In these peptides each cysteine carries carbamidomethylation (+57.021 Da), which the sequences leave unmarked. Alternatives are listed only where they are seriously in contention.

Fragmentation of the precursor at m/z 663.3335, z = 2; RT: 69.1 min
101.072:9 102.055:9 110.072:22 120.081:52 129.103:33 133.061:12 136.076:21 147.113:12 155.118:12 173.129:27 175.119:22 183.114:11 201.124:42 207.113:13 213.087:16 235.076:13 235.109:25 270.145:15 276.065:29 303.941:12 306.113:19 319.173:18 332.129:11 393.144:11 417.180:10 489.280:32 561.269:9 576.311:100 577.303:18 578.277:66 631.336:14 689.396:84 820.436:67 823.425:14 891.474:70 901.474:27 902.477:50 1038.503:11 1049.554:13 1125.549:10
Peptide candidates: {"LSSM(ox)AMISGLSGR": "high"}
Modifications: oxidation on M4; Formula: C53H96N16O19S2; Calculated mass: 1324.6479 Da; Error: +3.4 ppm; Intensity explained: 54%; Backbone bonds with an ion: 9 of 12; From protein: Myosin light chain kinase, smooth muscle (Mylk, Q6PDN3); Location: 1780-1792; Measured neutral mass: 1324.652 Da
Ion assignments: 173.13 a2; 175.12 y1; 183.11 b2-H2O; 201.12 b2; 235.08 internal SM(ox); 270.15 b3-H2O; 306.11 internal SM(ox)A; 319.17 y3; 393.14 internal SSM(ox)A; 417.18 b4-H2O; 489.28 y5; 576.31 y6; 631.34 parent-CH4SO++; 689.40 y7; 820.44 y8; 891.47 y9; 1038.50 y10; 1125.55 y11

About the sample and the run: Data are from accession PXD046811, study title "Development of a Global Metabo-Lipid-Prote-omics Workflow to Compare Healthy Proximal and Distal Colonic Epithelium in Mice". Sample species: Mus musculus. Conditions of this sample: genotype: wild type; health: healthy. The sample was digested using trypsin. Spectra were recorded on Q Exactive HF-X using HCD fragmentation.